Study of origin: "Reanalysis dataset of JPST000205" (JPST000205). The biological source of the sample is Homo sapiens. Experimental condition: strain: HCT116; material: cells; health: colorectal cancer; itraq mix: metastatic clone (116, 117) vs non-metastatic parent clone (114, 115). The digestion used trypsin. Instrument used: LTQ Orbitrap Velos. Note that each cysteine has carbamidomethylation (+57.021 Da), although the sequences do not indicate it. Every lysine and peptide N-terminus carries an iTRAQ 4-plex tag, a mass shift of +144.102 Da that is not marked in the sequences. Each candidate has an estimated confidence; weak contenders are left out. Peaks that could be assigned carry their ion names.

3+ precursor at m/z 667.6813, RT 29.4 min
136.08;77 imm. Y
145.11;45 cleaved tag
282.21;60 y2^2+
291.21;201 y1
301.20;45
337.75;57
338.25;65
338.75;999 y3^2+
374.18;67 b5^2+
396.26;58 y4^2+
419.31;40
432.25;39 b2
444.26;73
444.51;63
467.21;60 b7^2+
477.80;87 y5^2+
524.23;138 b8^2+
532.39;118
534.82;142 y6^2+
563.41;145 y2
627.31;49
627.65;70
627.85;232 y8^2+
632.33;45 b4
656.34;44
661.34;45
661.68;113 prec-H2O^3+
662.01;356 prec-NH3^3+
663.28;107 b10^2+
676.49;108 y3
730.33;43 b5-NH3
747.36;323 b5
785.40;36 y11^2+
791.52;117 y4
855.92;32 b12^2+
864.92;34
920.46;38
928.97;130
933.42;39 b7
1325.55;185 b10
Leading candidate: MRAEDGENYDIKK, 99%
Formula: C77[13C]9H141N22[15N]3O27S
Calculated mass: 2000.0362 Da
Mass error: -7.1 ppm
Bond coverage: 9 of 12
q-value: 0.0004